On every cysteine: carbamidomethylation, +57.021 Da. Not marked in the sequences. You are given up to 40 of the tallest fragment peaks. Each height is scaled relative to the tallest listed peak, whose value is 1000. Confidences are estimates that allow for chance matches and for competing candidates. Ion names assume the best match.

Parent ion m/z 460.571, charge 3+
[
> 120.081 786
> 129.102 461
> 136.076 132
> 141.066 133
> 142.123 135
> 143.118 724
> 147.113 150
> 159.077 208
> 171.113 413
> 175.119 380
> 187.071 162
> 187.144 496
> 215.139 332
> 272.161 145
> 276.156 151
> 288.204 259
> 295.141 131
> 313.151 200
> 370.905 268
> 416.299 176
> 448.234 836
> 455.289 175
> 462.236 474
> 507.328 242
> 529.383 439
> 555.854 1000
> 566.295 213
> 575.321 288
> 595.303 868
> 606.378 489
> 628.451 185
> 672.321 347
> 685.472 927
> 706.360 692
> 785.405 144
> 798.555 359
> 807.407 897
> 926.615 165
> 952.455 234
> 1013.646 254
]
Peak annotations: y1 175.119, y2 288.204, y3 448.234, y4 595.303, y7 952.455, b2 187.071, b6 672.321, b7 785.405, a2 159.077, a3 272.161, immonium F 120.081
Interpretation: GELKDELFCIR
P(correct): 0.99
Theoretical neutral mass: 1378.6915 Da; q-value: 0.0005; Neutral mass: 1378.691 Da; Peptide ends: one end was not made by the enzyme

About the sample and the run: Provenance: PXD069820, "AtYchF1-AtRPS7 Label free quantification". Organism(s): Arabidopsis thaliana. Sample details: material: whole seedlings; time: 11 days old. The protein sample was treated with trypsin for digestion. Acquired on Orbitrap Fusion Lumos with HCD.